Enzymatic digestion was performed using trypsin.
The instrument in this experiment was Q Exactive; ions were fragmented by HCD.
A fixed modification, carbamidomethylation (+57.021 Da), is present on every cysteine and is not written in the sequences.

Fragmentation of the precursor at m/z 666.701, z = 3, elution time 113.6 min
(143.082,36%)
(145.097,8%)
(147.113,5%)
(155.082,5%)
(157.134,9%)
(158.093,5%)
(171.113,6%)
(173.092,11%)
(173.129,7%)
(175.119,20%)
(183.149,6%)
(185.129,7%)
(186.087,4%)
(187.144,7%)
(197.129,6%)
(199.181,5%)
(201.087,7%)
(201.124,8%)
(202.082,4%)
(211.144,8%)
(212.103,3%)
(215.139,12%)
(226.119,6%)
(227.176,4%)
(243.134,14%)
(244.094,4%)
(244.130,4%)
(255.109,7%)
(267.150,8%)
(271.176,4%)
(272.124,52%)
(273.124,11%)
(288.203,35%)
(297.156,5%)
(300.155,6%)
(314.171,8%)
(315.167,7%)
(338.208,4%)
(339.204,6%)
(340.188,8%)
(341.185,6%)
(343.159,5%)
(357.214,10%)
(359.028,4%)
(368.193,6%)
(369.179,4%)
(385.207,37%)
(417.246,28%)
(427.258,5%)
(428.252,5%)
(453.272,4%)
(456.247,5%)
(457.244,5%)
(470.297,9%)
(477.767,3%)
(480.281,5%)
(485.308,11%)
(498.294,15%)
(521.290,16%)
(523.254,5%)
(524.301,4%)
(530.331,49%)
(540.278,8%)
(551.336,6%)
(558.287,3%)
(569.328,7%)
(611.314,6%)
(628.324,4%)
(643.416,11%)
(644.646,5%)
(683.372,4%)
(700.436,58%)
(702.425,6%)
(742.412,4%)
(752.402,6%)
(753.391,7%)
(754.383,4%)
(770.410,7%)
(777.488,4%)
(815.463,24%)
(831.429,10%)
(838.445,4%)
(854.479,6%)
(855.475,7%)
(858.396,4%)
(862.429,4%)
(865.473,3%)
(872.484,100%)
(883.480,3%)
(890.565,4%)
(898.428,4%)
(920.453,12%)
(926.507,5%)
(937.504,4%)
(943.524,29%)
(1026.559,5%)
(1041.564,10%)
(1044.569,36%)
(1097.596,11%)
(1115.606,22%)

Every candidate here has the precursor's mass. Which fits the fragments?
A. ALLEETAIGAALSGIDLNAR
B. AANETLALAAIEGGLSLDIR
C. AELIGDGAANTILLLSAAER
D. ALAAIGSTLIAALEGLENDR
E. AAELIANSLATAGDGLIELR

E; AAELIANSLATAGDGLIELR.

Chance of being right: 99%
Annotated peaks:
b2	143.082
internal AT-CO	145.097
internal AT-H2O	155.082
internal IA-CO	157.134
y1-NH3	158.093
internal GL	171.113
internal AT	173.092
internal SL-CO	173.129
y1	175.119
internal IA	185.129
internal AN	186.087
internal LI-CO	199.181
internal AE	201.087
internal SL	201.124
internal NS	202.082
internal EL-CO	215.139
internal LI	227.176
internal EL	243.134
internal AGD	244.094
a3	244.130
y2-NH3	271.176
b3	272.124
y2	288.203
internal NSL-H2O	297.156
internal AEL	314.171
internal NSL	315.167
internal GDGL	343.159
a4	357.214
b4	385.207
y3	417.246
internal AELI	427.258
a5	470.297
b5-H2O	480.281
b5	498.294
y4	530.331
b6	569.328
y5	643.416
b7	683.372
y6	700.436
a8	742.412
b8	770.410
y7	815.463
y8-H2O	854.479
y17-NH3^2+	855.475
b9-H2O	865.473
y8	872.484
b10-NH3	937.504
y9	943.524
y10-H2O	1026.559
y10	1044.569
y11-H2O	1097.596
y11	1115.606